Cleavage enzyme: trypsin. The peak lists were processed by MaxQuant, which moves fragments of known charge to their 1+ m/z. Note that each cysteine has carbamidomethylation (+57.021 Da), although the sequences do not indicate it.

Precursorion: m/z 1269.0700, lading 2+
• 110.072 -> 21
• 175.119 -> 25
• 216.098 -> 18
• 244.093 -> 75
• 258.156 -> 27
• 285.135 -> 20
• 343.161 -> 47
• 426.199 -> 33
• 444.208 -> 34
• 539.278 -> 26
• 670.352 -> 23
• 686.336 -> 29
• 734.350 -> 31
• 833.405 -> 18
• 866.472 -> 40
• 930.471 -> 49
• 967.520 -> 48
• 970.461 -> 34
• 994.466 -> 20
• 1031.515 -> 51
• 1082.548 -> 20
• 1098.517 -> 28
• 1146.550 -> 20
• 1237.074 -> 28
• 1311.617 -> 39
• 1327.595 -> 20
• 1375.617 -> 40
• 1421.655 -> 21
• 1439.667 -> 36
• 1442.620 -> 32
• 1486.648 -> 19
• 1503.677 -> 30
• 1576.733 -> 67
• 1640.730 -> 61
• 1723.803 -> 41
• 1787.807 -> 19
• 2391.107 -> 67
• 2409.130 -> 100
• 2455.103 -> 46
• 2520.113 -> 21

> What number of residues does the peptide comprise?
It has 21 residues.

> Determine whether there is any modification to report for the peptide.
Yes, the peptide bears oxidation on M18 and oxidation on M20.

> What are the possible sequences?
NEVTLEFHQNDDTPVSLM(ox)EM(ox)R
Confidence: confident
Other possibilities: none

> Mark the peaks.
110.072 is H immonium, 175.119 is y1, 216.098 is a2, 244.093 is b2, 258.156 is y2-CH4SO, 343.161 is b3, 426.199 is b4-H2O, 444.208 is b4, 539.278 is b5-H2O, 686.336 is b6, 734.350 is y6-CH4SO, 833.405 is b7, 930.471 is y8-CH4SO, 970.461 is b8, 994.466 is y8, 1031.515 is y9-CH4SO, 1098.517 is b9, 1146.550 is y10-CH4SO, 1237.074 is precursor-CH4SO++, 1327.595 is b11, 1375.617 is y12-CH4SO, 1442.620 is b12, 1503.677 is y13-CH4SO, 1640.730 is b14, 1787.807 is y15-CH4SO

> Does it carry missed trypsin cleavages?
Count: 0.

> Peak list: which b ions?
b2, b3, b4, b6, b7, b8, b9, b11, b12 and b14.

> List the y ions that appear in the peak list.
y1 and y8.

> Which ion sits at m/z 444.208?
m/z 444.208 is b4: the first 4 residues (NEVT), charge 1+.